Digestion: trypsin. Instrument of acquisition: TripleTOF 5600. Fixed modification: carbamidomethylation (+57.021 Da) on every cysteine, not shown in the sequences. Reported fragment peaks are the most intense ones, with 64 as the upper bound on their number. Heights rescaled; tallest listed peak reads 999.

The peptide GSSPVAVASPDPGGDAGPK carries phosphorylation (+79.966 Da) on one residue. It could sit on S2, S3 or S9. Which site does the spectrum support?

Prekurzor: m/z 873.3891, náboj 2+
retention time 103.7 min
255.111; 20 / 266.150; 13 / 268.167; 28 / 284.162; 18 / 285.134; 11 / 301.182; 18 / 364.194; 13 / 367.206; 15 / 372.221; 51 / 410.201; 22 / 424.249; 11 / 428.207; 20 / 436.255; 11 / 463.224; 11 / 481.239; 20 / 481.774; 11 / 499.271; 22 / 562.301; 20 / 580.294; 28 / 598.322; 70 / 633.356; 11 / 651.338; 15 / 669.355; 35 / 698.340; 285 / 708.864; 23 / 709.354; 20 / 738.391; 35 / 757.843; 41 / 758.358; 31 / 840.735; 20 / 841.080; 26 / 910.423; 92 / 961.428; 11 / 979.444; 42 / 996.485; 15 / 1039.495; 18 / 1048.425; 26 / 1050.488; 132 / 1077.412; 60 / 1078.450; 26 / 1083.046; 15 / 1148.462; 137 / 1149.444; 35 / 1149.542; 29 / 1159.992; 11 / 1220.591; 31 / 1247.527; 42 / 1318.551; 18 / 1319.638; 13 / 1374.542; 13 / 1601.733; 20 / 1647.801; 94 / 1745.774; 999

Modification at S9 explains b7 at 598.322, y11 at 1077.412 and y12 at 1148.462; modification at S3 does not. A fit to b7 at 598.322, y11 at 1077.412 and y12 at 1148.462 is obtained with S9 and not with S2. Site: S9. Peptide: GSSPVAVAS[+79.9663]PDPGGDAGPK.

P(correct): 99%
Fragment annotation: 284.162 [y3-NH3], 301.182 [y3], 372.221 [y4], 410.201 [b5-H2O], 428.207 [b5], 481.239 [b6-H2O], 580.294 [b7-H2O], 598.322 [b7], 651.338 [b8-H2O], 669.355 [b8], 698.340 [y8], 708.864 [y16-H3PO4++], 738.391 [b9-H3PO4], 757.843 [y16++], 910.423 [y10], 979.444 [y11-H3PO4], 1048.425 [b11], 1050.488 [y12-H3PO4], 1077.412 [y11], 1148.462 [y12], 1149.542 [y13-H3PO4], 1220.591 [y14-H3PO4], 1247.527 [y13], 1318.551 [y14], 1319.638 [y15-H3PO4], 1374.542 [b15], 1601.733 [y17]